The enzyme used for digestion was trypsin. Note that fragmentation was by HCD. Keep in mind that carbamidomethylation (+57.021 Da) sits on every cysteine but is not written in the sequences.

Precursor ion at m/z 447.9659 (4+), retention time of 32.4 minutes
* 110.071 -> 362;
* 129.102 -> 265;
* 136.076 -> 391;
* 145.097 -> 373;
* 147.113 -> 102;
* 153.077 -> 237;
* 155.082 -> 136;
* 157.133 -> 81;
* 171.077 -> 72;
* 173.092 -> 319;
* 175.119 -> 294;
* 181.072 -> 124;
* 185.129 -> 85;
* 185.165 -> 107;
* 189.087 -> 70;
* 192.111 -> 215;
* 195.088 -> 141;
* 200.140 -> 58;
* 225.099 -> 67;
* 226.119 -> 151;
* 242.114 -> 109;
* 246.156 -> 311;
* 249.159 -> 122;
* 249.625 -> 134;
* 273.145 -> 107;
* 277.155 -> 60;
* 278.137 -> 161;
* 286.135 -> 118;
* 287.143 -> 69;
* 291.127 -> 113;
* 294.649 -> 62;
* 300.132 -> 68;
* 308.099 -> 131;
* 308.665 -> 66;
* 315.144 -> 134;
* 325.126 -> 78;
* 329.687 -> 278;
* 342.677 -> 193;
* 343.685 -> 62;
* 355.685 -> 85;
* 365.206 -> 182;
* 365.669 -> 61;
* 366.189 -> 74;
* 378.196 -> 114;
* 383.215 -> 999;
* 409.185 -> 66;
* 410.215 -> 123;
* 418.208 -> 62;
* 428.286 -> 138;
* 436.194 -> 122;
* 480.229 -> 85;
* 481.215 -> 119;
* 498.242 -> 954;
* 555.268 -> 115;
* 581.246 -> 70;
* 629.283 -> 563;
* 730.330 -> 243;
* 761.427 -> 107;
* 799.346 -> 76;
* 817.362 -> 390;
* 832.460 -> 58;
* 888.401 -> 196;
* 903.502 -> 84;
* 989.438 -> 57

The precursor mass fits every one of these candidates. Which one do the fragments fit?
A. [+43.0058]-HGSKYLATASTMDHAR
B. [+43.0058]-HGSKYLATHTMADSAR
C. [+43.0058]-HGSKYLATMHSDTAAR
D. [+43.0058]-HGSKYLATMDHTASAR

Pick A, [+43.0058]-HGSKYLATASTMDHAR.

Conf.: 99%
Annotated peaks: [(383.215, "y(3)"), (498.242, "y(4)"), (629.283, "y(5)"), (136.076, "immonium Y"), (817.362, "y(7)"), (145.097, "int. AT-CO"), (110.071, "immonium H"), (173.092, "int. AT"), (246.156, "y(2)"), (175.119, "y(1)"), (730.330, "y(6)"), (153.077, "a(1)"), (192.111, "y(3)++"), (888.401, "y(8)"), (365.206, "y(3)-H2O"), (155.082, "int. AT-H2O"), (249.625, "y(4)++"), (315.144, "y(5)++"), (181.072, "b(1)"), (249.159, "int. YL-CO"), (436.194, "b(4)-NH3"), (481.215, "y(4)-NH3"), (185.129, "int. LA"), (480.229, "y(4)-H2O"), (157.133, "int. LA-CO"), (325.126, "b(3)"), (799.346, "y(7)-H2O"), (366.189, "y(3)-NH3"), (171.077, "int. ST-H2O"), (189.087, "int. ST"), (300.132, "b(5)-NH3++"), (409.185, "y(7)++"), (365.669, "y(6)++"), (277.155, "int. YL"), (989.438, "y(9)")]